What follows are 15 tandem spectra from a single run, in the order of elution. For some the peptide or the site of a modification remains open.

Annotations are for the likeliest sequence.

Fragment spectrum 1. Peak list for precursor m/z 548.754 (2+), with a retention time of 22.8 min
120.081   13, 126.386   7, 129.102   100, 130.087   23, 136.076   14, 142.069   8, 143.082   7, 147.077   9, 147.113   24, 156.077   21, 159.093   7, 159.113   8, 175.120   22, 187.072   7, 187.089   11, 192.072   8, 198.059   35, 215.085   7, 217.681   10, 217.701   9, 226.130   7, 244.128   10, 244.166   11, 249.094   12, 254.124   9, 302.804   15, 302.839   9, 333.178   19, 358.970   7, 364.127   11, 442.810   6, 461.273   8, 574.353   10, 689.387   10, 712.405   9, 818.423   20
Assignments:
| m/z | ion |
|---|---|
| 147.11 | y_1 |
| 333.18 | y_3 |
| 461.27 | y_4 |
| 574.35 | y_5 |
| 689.39 | y_6 |
| 818.42 | y_7 |
| 129.10 | y_1-H2O |
| 130.09 | y_1-NH3 |
| 215.09 | b_2-CH4SO |
Interpretation: M(ox)MEDLKGEK
Confidence: 0.60
Runners-up: MM(ox)EDLKGEK - 0.40
The peaks do not settle the modification site.
Neutral mass: 1095.493 Da

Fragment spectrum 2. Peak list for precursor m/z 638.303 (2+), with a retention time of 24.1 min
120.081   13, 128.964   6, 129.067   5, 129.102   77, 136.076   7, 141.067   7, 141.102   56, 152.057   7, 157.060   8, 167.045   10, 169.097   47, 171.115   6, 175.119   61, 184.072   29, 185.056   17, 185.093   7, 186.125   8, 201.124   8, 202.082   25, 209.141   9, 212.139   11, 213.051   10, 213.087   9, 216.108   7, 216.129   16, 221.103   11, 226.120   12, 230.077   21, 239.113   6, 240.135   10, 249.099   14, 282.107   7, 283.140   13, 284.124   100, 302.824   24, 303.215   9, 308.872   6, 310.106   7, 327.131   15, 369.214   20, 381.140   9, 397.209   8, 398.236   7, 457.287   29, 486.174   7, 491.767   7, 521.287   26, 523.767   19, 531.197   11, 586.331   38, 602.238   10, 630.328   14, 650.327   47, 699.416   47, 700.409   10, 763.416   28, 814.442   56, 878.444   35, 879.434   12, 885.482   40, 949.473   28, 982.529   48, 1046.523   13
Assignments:
| m/z | ion |
|---|---|
| 175.12 | y_1 |
| 303.22 | y_2 |
| 521.29 | y_4 |
| 650.33 | y_5 |
| 763.42 | y_6 |
| 878.44 | y_7 |
| 949.47 | y_8 |
| 1046.52 | y_9 |
| 523.77 | y_9++ |
| 230.08 | b_2 |
| 327.13 | b_3 |
| 457.29 | y_4-CH4SO |
| 586.33 | y_5-CH4SO |
| 699.42 | y_6-CH4SO |
| 814.44 | y_7-CH4SO |
| 885.48 | y_8-CH4SO |
| 982.53 | y_9-CH4SO |
| 491.77 | y_9-CH4SO++ |
| 213.05 | b_2-NH3 |
| 310.11 | b_3-NH3 |
| 381.14 | b_4-NH3 |
| 202.08 | a_2 |
| 284.12 | int DPA |
| 397.21 | int PADI |
Interpretation: NDPADIEAM(ox)KR
Confidence: 0.99
Runners-up: nothing close
Neutral mass: 1274.591 Da; Residues whose order the peaks leave open: N1-D2, A8-M9

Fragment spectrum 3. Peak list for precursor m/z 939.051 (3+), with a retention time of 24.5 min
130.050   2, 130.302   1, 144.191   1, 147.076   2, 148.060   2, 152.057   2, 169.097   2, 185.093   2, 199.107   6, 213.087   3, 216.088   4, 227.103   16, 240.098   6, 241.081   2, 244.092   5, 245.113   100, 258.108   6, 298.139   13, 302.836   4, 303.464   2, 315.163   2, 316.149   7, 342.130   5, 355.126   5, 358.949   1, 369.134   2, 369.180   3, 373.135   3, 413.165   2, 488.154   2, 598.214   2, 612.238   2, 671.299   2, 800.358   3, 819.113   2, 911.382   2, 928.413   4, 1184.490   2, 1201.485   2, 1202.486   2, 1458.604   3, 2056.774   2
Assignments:
| m/z | ion |
|---|---|
| 148.06 | y_1 |
| 245.11 | y_2 |
| 316.15 | y_3 |
| 258.11 | b_2 |
| 671.30 | b_5 |
| 800.36 | b_6 |
| 928.41 | b_7 |
| 1201.49 | b_10 |
| 1458.60 | b_12 |
| 130.05 | y_1-H2O |
| 227.10 | y_2-H2O |
| 298.14 | y_3-H2O |
| 369.18 | y_4-H2O |
| 240.10 | b_2-H2O |
| 241.08 | b_2-NH3 |
| 369.13 | b_3-NH3 |
| 911.38 | b_7-NH3 |
| 1184.49 | b_10-NH3 |
| 169.10 | int AP |
| 185.09 | int DP-CO |
| 213.09 | int DP |
| 244.09 | int QD |
| 342.13 | int DPE |
| 355.13 | int EQD-H2O |
| 373.14 | int EQD |
| 413.17 | int DPEA |
| 1202.49 | b_10 isotope |
Interpretation: QEQEREQGSEQEEQDEQDPEAAPE
Confidence: 0.90
Runners-up: nothing close
Neutral mass: 2814.131 Da; Residues whose order the peaks leave open: Q1-E2, Q3-R5, G8-E10, Q11-E12, E13-A21

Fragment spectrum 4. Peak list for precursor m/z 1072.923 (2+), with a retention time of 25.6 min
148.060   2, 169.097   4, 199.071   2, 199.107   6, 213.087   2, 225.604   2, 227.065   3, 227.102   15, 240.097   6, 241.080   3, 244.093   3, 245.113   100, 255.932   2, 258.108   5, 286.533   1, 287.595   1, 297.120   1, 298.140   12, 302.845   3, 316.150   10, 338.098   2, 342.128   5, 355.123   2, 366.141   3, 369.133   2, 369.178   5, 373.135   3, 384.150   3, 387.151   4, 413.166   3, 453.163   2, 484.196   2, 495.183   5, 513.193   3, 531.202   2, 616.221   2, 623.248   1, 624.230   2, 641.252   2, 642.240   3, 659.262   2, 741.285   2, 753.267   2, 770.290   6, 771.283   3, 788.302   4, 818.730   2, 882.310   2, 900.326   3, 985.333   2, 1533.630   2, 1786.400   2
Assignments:
| m/z | ion |
|---|---|
| 148.06 | y_1 |
| 245.11 | y_2 |
| 316.15 | y_3 |
| 258.11 | b_2 |
| 531.20 | b_5 |
| 659.26 | b_6 |
| 788.30 | b_7 |
| 227.10 | y_2-H2O |
| 298.14 | y_3-H2O |
| 369.18 | y_4-H2O |
| 240.10 | b_2-H2O |
| 241.08 | b_2-NH3 |
| 297.12 | b_3-H2O |
| 384.15 | b_4-H2O |
| 513.19 | b_5-H2O |
| 641.25 | b_6-H2O |
| 642.24 | b_6-NH3 |
| 770.29 | b_7-H2O |
| 771.28 | b_7-NH3 |
| 900.33 | b_8-NH3 |
| 169.10 | int AP |
| 213.09 | int DP |
| 244.09 | int QD |
| 342.13 | int DPE |
| 355.12 | int EQD-H2O |
| 373.14 | int EQD |
| 387.15 | int EQE |
| 413.17 | int DPEA |
Interpretation: EQGSEQEEQDEQDPEAAPE
Confidence: 0.90
Runners-up: nothing close
Neutral mass: 2143.831 Da; Residues whose order the peaks leave open: E1-Q2, G3-E5, E8-A16

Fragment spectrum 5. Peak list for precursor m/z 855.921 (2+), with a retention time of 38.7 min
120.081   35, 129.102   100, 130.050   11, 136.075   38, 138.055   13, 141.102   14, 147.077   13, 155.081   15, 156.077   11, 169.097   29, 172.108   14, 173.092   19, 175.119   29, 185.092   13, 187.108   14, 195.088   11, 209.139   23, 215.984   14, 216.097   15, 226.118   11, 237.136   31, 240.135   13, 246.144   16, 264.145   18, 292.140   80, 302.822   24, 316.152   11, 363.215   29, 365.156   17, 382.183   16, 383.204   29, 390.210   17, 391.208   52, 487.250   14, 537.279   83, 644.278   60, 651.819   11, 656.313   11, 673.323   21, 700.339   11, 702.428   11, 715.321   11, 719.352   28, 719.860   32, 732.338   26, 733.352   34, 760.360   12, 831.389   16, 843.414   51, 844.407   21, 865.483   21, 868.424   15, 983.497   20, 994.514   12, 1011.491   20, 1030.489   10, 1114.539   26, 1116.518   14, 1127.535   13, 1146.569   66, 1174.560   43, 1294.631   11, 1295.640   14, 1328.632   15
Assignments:
| m/z | ion |
|---|---|
| 175.12 | y_1 |
| 390.21 | y_3 |
| 702.43 | y_6 |
| 865.48 | y_7 |
| 994.51 | y_8 |
| 1294.63 | y_11 |
| 316.15 | b_3 |
| 760.36 | b_14-NH3++ |
| 136.08 | Y immonium |
| 1295.64 | y_11 isotope |
Interpretation: SDLTGDQEYAKLSQR
Confidence: 0.60
Runners-up: nothing close
Neutral mass: 1709.827 Da

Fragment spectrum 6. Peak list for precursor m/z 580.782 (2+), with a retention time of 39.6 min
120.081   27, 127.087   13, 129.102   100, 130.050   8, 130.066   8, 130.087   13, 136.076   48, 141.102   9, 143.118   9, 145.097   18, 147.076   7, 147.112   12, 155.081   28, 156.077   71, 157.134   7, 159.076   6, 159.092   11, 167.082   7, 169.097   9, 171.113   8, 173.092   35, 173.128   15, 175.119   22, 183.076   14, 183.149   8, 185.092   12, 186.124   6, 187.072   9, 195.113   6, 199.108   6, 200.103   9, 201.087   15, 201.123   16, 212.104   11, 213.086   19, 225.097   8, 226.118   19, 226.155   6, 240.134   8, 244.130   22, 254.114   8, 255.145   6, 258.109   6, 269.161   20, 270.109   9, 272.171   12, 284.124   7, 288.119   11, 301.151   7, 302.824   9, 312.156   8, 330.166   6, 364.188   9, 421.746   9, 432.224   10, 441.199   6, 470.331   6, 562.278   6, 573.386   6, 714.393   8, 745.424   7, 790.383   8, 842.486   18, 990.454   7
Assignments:
| m/z | ion |
|---|---|
| 156.08 | y_1 |
| 269.16 | y_2 |
| 432.22 | y_3 |
| 201.09 | b_2 |
| 183.08 | b_2-H2O |
| 254.11 | b_3-H2O |
| 173.09 | a_2 |
| 244.13 | a_3 |
| 312.16 | int ESL-H2O |
| 330.17 | int ESL |
| 364.19 | int SLY |
| 136.08 | Y immonium |
Interpretation: EAAQESLYIH
Confidence: 0.60
Runners-up: nothing close
Neutral mass: 1159.549 Da

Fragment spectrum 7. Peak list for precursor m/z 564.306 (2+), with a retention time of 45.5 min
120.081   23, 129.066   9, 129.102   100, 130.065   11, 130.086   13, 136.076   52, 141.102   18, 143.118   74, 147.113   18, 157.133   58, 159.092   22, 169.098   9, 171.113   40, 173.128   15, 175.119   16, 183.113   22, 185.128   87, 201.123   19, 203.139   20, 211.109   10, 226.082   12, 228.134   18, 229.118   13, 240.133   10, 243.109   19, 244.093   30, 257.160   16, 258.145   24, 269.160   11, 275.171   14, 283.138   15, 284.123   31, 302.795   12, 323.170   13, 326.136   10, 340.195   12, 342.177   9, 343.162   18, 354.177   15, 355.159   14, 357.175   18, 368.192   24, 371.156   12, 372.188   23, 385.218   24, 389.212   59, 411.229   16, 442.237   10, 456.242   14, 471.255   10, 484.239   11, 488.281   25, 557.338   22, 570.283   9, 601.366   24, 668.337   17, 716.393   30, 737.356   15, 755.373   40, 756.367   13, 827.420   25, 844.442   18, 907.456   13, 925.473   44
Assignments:
| m/z | ion |
|---|---|
| 203.14 | y_2 |
| 385.22 | b_4 |
| 668.34 | b_7 |
| 755.37 | b_8 |
| 925.47 | b_10 |
| 185.13 | y_2-H2O |
| 183.11 | b_2-NH3 |
| 368.19 | b_4-NH3 |
| 737.36 | b_8-H2O |
| 907.46 | b_10-H2O |
Interpretation: KAANPADSLGLA
Confidence: 0.80
Runners-up: nothing close
Neutral mass: 1126.597 Da

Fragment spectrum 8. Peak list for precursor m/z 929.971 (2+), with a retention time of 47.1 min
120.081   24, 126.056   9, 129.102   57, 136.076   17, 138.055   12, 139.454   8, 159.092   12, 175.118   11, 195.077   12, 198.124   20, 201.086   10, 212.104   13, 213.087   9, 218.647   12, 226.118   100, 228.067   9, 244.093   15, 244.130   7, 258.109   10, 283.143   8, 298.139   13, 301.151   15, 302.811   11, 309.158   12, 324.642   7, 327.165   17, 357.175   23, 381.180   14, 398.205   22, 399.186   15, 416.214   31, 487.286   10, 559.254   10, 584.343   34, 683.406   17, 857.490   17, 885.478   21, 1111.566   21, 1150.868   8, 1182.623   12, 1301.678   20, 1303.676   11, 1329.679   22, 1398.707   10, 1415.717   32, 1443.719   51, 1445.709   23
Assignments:
| m/z | ion |
|---|---|
| 416.21 | y_4 |
| 201.09 | b_2 |
| 258.11 | b_3 |
| 885.48 | b_9 |
| 1111.57 | b_11 |
| 1182.62 | b_12 |
| 1329.68 | b_13 |
| 1443.72 | b_14 |
| 301.15 | y_3-H2O |
| 398.21 | y_4-H2O |
| 399.19 | y_4-NH3 |
| 1301.68 | a_13 |
| 298.14 | int PEA |
| 309.16 | int PQT-H2O |
| 327.17 | int PQT |
| 559.25 | int PEAFN |
| 120.08 | F immonium |
Interpretation: AEGLTVRGTPEAFNPQTA
Confidence: 0.90
Runners-up: nothing close
Neutral mass: 1857.927 Da; Residues whose order the peaks leave open: A1-E2, L4-T9, P10-E11, P15-A18

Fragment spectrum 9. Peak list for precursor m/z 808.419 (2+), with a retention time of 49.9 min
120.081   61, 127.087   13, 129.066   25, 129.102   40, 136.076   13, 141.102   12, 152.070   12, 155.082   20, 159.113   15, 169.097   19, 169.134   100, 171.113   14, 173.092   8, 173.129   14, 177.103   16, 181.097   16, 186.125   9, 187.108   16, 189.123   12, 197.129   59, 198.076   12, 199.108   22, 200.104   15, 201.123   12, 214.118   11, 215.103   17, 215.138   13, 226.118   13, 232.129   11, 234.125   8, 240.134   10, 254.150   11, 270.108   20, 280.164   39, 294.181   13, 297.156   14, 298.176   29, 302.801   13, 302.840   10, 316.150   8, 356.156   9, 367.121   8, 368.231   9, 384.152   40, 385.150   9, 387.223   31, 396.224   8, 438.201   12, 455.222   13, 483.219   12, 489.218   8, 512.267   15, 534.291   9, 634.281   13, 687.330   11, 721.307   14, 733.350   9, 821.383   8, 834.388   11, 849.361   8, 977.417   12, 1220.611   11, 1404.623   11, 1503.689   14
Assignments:
| m/z | ion |
|---|---|
| 189.12 | y_2 |
| 387.22 | y_4 |
| 534.29 | y_5 |
| 1220.61 | y_11 |
| 129.07 | b_2 |
| 200.10 | b_3 |
| 297.16 | b_4 |
| 396.22 | b_5 |
| 171.11 | y_2-H2O |
| 368.23 | a_5 |
| 120.08 | F immonium |
Interpretation: GAAPVTVDEKNFPTLG
Confidence: 0.75
Runners-up: nothing close
Neutral mass: 1614.823 Da

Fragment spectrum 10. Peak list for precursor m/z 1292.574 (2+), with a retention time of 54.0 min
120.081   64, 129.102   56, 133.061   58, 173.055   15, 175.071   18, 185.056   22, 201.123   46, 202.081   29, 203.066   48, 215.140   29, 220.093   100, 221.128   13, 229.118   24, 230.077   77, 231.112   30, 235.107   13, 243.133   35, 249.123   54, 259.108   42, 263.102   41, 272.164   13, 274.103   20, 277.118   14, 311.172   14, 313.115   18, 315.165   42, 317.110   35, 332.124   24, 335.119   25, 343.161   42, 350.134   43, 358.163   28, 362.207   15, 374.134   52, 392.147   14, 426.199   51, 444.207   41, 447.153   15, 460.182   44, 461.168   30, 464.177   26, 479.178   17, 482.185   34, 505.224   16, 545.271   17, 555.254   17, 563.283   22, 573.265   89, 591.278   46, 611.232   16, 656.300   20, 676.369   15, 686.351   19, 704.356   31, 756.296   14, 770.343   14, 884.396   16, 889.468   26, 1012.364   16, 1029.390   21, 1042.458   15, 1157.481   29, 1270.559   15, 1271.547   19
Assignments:
| m/z | ion |
|---|---|
| 133.06 | y_1 |
| 220.09 | y_2 |
| 335.12 | y_3 |
| 482.19 | y_4 |
| 611.23 | y_5 |
| 173.06 | b_2 |
| 230.08 | b_3 |
| 343.16 | b_4 |
| 444.21 | b_5 |
| 591.28 | b_6 |
| 704.36 | b_7 |
| 889.47 | b_9 |
| 203.07 | y_2-NH3 |
| 317.11 | y_3-H2O |
| 464.18 | y_4-H2O |
| 426.20 | b_5-H2O |
| 573.27 | b_6-H2O |
| 686.35 | b_7-H2O |
| 202.08 | a_3 |
| 315.17 | a_4 |
| 563.28 | a_6 |
| 676.37 | a_7 |
| 201.12 | int DI-CO |
| 215.14 | int IT |
| 221.13 | int TF-CO |
| 229.12 | int DI |
| 231.11 | int TF-H2O |
| 235.11 | int FD-CO |
| 243.13 | int IE |
| 249.12 | int TF |
| 259.11 | int EF-H2O |
| 263.10 | int FD |
| 274.10 | int SAD |
| 277.12 | int EF |
| 332.12 | int FDS-H2O |
| 350.13 | int FDS |
| 358.16 | int DIE |
| 362.21 | int ITF |
| 374.13 | int EFD-H2O |
| 392.15 | int EFD |
| 479.18 | int EFDS |
| 120.08 | F immonium |
Interpretation: DGGITFIKGPSGNDGGNSADIEFDSN
Confidence: 0.90
Runners-up: nothing close
Neutral mass: 2583.133 Da; Residues whose order the peaks leave open: D1-G2, K8-G9, P10-I21

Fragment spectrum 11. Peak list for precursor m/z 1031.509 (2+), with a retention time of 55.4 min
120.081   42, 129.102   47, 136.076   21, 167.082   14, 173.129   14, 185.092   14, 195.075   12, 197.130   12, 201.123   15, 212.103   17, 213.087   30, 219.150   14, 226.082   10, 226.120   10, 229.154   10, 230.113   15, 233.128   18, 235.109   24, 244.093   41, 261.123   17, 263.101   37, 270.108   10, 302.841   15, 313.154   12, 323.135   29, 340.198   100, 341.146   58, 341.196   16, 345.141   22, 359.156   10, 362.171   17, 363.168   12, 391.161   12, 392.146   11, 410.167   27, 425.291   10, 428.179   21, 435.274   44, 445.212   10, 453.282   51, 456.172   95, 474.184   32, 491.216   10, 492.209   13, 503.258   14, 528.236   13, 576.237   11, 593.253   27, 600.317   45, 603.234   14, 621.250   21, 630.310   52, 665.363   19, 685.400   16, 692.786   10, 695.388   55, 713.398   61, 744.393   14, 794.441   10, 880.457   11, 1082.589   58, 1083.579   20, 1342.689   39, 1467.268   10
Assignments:
| m/z | ion |
|---|---|
| 630.31 | y_7 |
| 1082.59 | y_12 |
| 1342.69 | y_14 |
| 359.16 | b_3 |
| 474.18 | b_4 |
| 621.25 | b_5 |
| 213.09 | b_2-H2O |
| 341.15 | b_3-H2O |
| 456.17 | b_4-H2O |
| 603.23 | b_5-H2O |
| 593.25 | a_5 |
| 212.10 | int PGG |
| 244.09 | int DGA |
| 270.11 | int PDG |
| 340.20 | int PGGK |
| 345.14 | int TQD |
| 362.17 | int DFV |
| 391.16 | int QDF |
| 428.18 | int PDGAS |
| 453.28 | int PGGKI |
| 492.21 | int TQDF |
| 600.32 | int PYPGGK |
| 120.08 | F immonium |
| 136.08 | Y immonium |
Interpretation: ETQDFVPYPGGKIPDGASLA
Confidence: 0.90
Runners-up: nothing close
Neutral mass: 2061.003 Da; Residues whose order the peaks leave open: E1-Q3, P7-Y8, P9-I13, P14-A20

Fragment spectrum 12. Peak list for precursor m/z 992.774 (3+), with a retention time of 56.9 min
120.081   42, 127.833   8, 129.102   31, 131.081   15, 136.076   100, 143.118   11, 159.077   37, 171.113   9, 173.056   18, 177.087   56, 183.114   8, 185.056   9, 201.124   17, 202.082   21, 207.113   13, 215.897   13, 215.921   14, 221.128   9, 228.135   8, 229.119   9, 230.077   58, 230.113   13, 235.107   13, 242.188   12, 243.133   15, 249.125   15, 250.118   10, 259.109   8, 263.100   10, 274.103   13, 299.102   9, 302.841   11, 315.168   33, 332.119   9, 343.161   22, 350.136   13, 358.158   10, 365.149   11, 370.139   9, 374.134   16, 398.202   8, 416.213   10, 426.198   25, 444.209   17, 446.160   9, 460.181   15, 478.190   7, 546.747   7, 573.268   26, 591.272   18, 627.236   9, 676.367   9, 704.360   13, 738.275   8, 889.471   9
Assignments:
| m/z | ion |
|---|---|
| 177.09 | y_2 |
| 173.06 | b_2 |
| 230.08 | b_3 |
| 343.16 | b_4 |
| 444.21 | b_5 |
| 591.27 | b_6 |
| 704.36 | b_7 |
| 889.47 | b_9 |
| 159.08 | y_2-H2O |
| 230.11 | y_3-H2O |
| 426.20 | b_5-H2O |
| 573.27 | b_6-H2O |
| 202.08 | a_3 |
| 315.17 | a_4 |
| 416.21 | a_5 |
| 676.37 | a_7 |
| 143.12 | int GI-CO |
| 171.11 | int GI |
| 201.12 | int DI-CO |
| 207.11 | int YA-CO |
| 221.13 | int TF-CO |
| 228.14 | int GGI |
| 229.12 | int DI |
| 235.11 | int YA |
| 242.19 | int IK |
| 243.13 | int IE |
| 249.13 | int TF |
| 263.10 | int FD |
| 274.10 | int SAD |
| 350.14 | int FDS |
| 358.16 | int DIE |
| 120.08 | F immonium |
| 136.08 | Y immonium |
Interpretation: DGGITFIKGPSGNDGGNSADIEFDSNYASA
Confidence: 0.90
Runners-up: nothing close
Neutral mass: 2975.300 Da; Residues whose order the peaks leave open: D1-G2, K8-G9, P10-A28, S29-A30

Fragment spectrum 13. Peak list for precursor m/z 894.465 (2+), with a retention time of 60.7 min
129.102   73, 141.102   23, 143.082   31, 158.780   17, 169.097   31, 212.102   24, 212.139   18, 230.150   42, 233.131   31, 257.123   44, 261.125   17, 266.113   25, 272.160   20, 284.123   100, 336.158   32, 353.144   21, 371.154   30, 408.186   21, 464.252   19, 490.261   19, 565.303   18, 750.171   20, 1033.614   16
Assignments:
| m/z | ion |
|---|---|
| 336.16 | y_3 |
| 464.25 | y_4 |
| 565.30 | y_5 |
| 143.08 | b_2 |
| 257.12 | b_3 |
| 272.16 | y_3-CH4SO |
| 408.19 | b_5-NH3 |
| 284.12 | int PAD |
| 371.15 | int PADS |
Interpretation: AANPADSLGLAELTKM(ox)LG
Confidence: 0.85
Runners-up: nothing close
Neutral mass: 1786.915 Da; Residues whose order the peaks leave open: P4-L13, M16-G18

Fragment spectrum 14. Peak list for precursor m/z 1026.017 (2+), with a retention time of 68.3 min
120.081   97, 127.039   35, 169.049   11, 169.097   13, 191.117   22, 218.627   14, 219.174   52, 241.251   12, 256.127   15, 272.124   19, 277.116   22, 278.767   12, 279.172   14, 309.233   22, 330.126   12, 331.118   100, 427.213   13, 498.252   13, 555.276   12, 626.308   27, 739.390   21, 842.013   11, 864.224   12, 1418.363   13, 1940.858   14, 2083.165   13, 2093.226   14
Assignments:
| m/z | ion |
|---|---|
| 279.17 | y_2 |
| 169.10 | b_2 |
| 256.13 | b_3 |
| 498.25 | b_5 |
| 626.31 | b_6 |
| 739.39 | b_7 |
| 272.12 | int AEA |
| 330.13 | int EEA |
| 427.21 | int PSIE |
| 555.28 | int PSIEQ |
| 120.08 | F immonium |
Interpretation: APSIEQISKAFEEAEAAFL
Confidence: 0.90
Runners-up: nothing close
Neutral mass: 2050.019 Da; Residues whose order the peaks leave open: A1-P2, I4-E5, S8-A17, F18-L19

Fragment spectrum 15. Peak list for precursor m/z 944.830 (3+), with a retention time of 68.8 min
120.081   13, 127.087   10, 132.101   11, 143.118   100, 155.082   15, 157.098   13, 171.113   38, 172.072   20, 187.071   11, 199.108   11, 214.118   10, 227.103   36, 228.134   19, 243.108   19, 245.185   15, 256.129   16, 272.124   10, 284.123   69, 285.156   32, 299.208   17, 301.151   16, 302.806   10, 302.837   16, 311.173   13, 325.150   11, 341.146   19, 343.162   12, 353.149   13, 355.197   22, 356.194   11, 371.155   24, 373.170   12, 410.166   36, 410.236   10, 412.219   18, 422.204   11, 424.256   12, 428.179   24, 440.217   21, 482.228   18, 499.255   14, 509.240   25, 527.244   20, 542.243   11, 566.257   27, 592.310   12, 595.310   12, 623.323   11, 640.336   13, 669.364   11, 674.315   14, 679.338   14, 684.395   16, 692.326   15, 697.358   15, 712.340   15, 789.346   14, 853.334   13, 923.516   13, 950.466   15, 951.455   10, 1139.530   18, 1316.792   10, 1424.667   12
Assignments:
| m/z | ion |
|---|---|
| 132.10 | y_1 |
| 245.19 | y_2 |
| 684.40 | y_7 |
| 157.10 | b_2 |
| 272.12 | b_3 |
| 373.17 | b_4 |
| 692.33 | b_7 |
| 1139.53 | b_11 |
| 923.52 | y_10-H2O |
| 527.24 | b_6-H2O |
| 674.32 | b_7-H2O |
| 789.35 | b_8-NH3 |
| 120.08 | F immonium |
Interpretation: VGDTTAFNYGLLNGLLGNAISGPEGVGIL
Confidence: 0.75
Runners-up: VGDTTAFNYGILNGLLGNAISGPEGVGIL - 0.15
Mass alone cannot separate the I and L versions.
Neutral mass: 2831.468 Da

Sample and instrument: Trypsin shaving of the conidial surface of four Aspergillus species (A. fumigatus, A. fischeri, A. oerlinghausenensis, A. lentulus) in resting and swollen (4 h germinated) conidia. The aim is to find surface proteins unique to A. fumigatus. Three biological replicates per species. Recorded for this sample: material: conidial surface peptides (trypsin shaving); medium: potato dextrose agar. enzyme=trypsin. Source instrument: Q Exactive HF.